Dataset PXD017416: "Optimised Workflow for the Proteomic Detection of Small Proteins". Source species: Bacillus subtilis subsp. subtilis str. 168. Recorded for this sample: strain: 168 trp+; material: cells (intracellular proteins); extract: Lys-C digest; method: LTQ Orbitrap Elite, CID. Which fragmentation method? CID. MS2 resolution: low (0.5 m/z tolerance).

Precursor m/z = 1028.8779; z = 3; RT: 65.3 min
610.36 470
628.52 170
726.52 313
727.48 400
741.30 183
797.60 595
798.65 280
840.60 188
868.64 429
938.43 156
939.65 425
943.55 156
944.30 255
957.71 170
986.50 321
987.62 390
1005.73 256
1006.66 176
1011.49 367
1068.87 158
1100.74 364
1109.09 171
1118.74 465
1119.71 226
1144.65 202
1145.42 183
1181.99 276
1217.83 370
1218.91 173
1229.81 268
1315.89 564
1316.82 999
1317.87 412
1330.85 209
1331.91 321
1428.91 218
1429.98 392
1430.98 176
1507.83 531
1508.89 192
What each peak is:
- 797.60: y7
- 868.64: y8
- 939.65: y9
- 1068.87: y10
- 741.30: y14++
- 1507.83: b14
- 1109.09: b21++
- 1144.65: b22++
- 943.55: b18-H2O++
- 798.65: y7 M+1
- 1508.89: b14 M+1
Sequences that fit: {"IGM(ox)TQ(deam)VFAEN(deam)GDLIPVTVIEAAPNVVLQK": "about even"}